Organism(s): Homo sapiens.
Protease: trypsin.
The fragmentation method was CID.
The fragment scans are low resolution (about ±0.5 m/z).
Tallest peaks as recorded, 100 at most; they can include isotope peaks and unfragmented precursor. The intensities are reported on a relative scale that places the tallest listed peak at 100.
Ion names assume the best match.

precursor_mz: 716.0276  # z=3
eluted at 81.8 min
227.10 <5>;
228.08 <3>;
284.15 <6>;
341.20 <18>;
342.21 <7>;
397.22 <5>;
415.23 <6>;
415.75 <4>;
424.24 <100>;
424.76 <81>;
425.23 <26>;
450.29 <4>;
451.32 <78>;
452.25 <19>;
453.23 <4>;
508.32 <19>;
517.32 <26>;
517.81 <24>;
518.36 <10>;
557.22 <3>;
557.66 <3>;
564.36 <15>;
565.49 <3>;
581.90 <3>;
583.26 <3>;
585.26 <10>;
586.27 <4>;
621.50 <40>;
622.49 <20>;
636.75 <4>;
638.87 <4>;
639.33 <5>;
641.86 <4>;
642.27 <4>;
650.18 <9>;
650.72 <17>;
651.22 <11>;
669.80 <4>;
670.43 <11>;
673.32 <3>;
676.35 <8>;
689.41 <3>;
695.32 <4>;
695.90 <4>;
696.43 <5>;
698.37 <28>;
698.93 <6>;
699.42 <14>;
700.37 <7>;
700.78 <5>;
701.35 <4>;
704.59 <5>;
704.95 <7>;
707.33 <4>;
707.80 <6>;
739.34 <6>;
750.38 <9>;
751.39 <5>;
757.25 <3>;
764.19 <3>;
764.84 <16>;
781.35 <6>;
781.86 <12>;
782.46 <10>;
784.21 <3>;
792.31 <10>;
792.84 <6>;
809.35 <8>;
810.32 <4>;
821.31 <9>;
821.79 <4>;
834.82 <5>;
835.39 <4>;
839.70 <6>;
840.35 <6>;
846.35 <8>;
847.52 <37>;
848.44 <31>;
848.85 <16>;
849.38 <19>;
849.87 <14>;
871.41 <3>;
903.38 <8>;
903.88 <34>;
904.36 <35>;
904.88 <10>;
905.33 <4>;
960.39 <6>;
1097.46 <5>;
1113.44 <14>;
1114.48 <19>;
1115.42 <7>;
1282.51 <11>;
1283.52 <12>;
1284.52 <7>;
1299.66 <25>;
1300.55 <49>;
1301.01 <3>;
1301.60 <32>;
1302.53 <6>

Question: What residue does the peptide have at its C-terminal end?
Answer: Lysine [K].

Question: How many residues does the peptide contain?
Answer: Peptide length = 16 residues.

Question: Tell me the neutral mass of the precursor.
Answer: 2145.061 Da, calculated as (m/z − 1.00728) × 3.

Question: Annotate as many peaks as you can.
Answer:
  451.32 y1+
  564.36 y2+
  621.50 y3+
  750.38 y4+
  847.52 y5+
  424.24 y5++
  517.32 y6++
  695.32 y9++
  781.86 y11++
  846.35 y12++
  903.88 y13++
  341.20 b3+
  585.26 b5+
  757.25 b7+
  871.41 b8+
  1113.44 b10+
  1299.66 b11+
  650.72 b11++
  698.93 b12++
  792.31 b14++
  848.85 b15++
  739.34 b7-H2O+
  1282.51 b11-NH3+
  452.25 y1+ isotope
  565.49 y2+ isotope
  586.27 b5+ isotope
  622.49 y3+ isotope
  751.39 y4+ isotope

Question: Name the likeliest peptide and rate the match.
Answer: {"NLIDEDGNNQWPEGLK[TMTpro]": "99%"}

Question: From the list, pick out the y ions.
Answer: y1, y2, y3, y4, y5, y6, y9, y11, y12 and y13.

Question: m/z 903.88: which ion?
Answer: Peak m/z 903.88 -> y13++: the last 13 residues (DEDGNNQWPEGLK), charge 2+.